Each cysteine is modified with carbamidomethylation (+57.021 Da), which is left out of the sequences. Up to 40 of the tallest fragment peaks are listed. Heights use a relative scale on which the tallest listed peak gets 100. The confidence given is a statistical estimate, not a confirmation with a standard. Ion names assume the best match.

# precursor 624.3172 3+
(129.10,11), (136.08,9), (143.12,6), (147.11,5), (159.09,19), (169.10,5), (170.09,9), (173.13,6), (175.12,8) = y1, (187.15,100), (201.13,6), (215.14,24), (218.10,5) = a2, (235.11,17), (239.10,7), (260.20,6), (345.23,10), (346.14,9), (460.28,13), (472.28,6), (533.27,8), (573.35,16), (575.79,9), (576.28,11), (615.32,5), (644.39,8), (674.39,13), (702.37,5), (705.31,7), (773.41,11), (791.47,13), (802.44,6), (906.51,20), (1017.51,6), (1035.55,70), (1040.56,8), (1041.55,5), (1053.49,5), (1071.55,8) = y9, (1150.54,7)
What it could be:
- NMGGPETLGDVHDFLLR - tentative
- LEAAHTLEDCASRNRK - speculative
Different peptides fit this precursor.

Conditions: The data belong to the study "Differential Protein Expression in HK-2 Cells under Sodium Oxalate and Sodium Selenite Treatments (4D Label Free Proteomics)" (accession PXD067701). The analysed material came from Homo sapiens. Sample details: strain: HK-2; material: cells. Enzyme: trypsin. Fragmentation was carried out by HCD, with Q Exactive as the instrument.